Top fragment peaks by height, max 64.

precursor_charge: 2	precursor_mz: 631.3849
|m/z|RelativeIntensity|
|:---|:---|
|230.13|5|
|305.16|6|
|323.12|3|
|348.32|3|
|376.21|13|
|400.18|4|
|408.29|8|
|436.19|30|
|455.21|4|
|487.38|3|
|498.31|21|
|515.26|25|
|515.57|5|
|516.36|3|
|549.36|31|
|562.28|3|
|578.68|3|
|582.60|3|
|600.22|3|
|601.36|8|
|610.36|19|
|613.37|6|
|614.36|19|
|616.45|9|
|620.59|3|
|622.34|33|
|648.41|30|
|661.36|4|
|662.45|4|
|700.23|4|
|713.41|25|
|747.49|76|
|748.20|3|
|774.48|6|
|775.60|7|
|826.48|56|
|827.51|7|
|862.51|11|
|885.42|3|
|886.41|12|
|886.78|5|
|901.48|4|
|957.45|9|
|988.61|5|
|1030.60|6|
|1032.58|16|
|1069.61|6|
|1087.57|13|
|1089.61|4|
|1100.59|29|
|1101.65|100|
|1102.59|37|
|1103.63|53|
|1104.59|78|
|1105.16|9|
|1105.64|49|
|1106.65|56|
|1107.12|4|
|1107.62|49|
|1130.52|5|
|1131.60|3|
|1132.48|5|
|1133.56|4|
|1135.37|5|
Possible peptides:
1) [TMTpro]-MLVVPGSVR | very high, 99%
Modified residues: a TMTpro tag on the N-terminus
Chemical formula: C50[13C]7H101N13[15N]2O14S
Mass error: +0.3 ppm
Matched intensity: 37%
Neutral mass: 1260.755 Da
Stretches of unproven order: P5-G6
Identified fragments: y4-H2O at 400.18; a1 at 408.29; b1 at 436.19; y5-NH3 at 498.31; y5 at 515.26; b2 at 549.36; y6 at 614.36; precursor-H2O^2 at 622.34; b3 at 648.41; y7 at 713.41; b4 at 747.49; y8 at 826.48; y8 isotope at 827.51; b6 at 901.48; b7 at 988.61; b8-H2O at 1069.61; b8 at 1087.57

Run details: Source organism: Streptomyces formicae. Recorded for this sample: material: whole-cell biomass; medium: SFM agar; time: 5 days growth. Peptides were generated by digestion with trypsin. These are CID spectra acquired on Orbitrap Eclipse. Expect fragment mass errors of up to 0.5 m/z.